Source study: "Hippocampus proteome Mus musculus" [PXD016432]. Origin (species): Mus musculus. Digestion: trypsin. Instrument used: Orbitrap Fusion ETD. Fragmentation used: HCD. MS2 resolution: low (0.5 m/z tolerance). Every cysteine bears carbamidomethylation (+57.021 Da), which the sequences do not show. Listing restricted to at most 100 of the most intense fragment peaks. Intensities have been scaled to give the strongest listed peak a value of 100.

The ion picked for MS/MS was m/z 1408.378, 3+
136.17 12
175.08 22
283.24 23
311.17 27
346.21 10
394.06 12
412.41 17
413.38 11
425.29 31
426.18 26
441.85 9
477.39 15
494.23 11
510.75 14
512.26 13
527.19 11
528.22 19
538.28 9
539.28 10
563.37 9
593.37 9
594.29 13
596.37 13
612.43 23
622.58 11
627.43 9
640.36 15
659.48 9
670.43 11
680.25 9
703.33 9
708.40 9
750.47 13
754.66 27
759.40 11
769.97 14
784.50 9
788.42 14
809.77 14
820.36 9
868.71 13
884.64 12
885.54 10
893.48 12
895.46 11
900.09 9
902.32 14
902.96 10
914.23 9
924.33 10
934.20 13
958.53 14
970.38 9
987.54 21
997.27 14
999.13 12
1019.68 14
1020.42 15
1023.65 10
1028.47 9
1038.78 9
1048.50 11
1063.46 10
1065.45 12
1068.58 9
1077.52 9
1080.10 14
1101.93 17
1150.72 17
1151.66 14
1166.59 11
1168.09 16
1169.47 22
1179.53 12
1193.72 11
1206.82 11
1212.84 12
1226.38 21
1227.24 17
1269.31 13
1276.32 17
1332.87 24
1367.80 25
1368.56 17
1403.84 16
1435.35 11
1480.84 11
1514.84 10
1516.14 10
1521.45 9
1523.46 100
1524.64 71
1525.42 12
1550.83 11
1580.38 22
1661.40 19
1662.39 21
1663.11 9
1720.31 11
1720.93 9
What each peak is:
  175.08 y1 +R
  425.29 y3 +HI
  1166.59 y10
  627.43 y11²⁺ +S
  1480.84 y14 +GGL
  1019.68 y18²⁺
  680.25 y18³⁺
  1226.38 y22²⁺
  1367.80 y25²⁺ +ALV
  1523.46 y28²⁺ +PLT
  1661.40 y30²⁺ +YL
  311.17 b2 +YF
  412.41 b3 +T
  527.19 b4 +D
  640.36 b5 +L
  902.32 b7 +FD
  1065.45 b8 +Y
  283.24 a2
  136.17 immonium Y
Candidate peptides:
- YFTDLFDYLPLTALVDGQIFCLHGGLSPSIDTLDHIR	0.90
Modified residues: only the fixed ones
Theoretical neutral mass: 4222.1085 Da
Matched intensity: 27%
Bonds covered: 15 of 36
Residues whose order the peaks leave open: Y1-F2, F6-D7, P10-T12, A13-V15, D16-I19, F20-H23, G24-L26, P28-D34, H35-I36